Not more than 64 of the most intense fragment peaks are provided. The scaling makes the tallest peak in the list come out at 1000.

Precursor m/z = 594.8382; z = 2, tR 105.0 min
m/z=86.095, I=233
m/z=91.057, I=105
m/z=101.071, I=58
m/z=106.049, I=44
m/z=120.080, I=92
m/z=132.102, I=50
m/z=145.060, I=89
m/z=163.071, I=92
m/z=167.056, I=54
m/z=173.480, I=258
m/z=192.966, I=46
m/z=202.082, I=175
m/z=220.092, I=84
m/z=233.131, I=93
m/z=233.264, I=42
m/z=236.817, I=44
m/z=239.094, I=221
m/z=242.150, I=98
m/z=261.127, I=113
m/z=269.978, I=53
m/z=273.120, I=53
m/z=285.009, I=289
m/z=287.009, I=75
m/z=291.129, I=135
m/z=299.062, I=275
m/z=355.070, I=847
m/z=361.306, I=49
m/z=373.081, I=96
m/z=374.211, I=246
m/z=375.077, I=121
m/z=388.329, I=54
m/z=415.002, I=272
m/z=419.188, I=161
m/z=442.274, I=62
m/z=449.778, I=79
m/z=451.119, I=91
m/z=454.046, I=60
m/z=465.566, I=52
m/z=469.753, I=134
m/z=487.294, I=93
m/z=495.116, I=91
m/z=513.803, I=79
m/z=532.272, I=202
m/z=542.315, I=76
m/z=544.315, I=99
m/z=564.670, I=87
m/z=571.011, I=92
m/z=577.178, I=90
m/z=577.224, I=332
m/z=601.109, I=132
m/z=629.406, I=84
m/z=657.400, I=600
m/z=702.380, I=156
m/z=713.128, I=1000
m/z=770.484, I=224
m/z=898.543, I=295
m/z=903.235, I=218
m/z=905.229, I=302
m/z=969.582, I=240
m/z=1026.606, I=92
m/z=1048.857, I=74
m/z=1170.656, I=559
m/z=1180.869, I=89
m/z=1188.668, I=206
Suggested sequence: M[Oxidation]LLLGLLQAGGS
Probability: 99%
Calculated mass: 1187.6584 Da | Mass error: +2.9 ppm | Matched intensity: 36% | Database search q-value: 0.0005 | Protein: Lanosterol 14-alpha demethylase (CYP51A1, Q16850) | Taxon: Homo sapiens | Observed mass: 1187.662 Da | Order taken from the database: M1-L2
Peaks accounted for: b6 = 657.400, b8 = 898.543, b3 = 374.211, b9 = 969.582, imm(L/I) = 86.095, b7 = 770.484, precursor = 1188.668, y6 = 532.272, y3-18 = 202.082, y5 = 419.188, y8 = 702.380, y4 = 291.129, b2 = 261.127, b5 = 544.315, a2 = 233.131, b4 = 487.294, y2 = 163.071, b10 = 1026.606, y2-18 = 145.060, y3 = 220.092, a6 = 629.406, imm(Q) = 101.071, y4-18 = 273.120, y1 = 106.049

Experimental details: Organism of origin: Homo sapiens. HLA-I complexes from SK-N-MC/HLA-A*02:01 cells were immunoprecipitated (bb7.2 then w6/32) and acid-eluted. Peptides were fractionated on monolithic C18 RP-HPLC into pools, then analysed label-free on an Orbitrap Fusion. The sample: run type: fraction series; strain: SK-N-MC expressing HLA-A*02:01; material: cells; health: Ewing sarcoma; treatment: untreated; extract: HLA class I peptides (bb7.2 immunoprecipitation); fraction: 8. Note that the peptides were measured with no protease digestion. The instrument used was Orbitrap Fusion.